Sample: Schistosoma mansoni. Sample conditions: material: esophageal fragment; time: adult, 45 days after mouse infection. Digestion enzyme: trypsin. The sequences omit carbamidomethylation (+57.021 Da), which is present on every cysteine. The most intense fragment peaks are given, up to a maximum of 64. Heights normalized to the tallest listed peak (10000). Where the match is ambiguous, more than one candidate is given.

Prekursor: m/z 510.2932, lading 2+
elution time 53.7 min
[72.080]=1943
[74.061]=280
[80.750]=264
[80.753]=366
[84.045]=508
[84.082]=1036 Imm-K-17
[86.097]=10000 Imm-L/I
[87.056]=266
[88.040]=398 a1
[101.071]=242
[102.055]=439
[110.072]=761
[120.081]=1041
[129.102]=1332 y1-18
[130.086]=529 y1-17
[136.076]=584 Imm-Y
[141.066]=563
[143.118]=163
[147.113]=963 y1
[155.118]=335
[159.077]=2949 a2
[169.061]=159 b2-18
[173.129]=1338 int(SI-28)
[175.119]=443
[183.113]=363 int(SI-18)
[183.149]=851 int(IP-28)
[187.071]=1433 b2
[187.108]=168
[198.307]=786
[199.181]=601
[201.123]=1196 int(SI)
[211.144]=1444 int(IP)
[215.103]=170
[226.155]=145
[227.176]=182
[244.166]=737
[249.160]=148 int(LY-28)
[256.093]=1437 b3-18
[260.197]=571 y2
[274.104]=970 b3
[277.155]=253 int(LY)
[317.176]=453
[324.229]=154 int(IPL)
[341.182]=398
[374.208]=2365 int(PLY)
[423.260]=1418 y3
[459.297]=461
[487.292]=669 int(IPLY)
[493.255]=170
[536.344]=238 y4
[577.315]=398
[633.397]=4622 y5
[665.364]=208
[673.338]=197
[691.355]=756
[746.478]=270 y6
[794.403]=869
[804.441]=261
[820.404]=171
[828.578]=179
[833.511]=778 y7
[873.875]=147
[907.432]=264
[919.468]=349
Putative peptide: DASIPLYLK
Reliability: high, 99%
Mods: none; Elemental formula: C48H78N10O14; Calculated monoisotopic mass: 1018.5699 Da; Share of listed intensity explained: 71%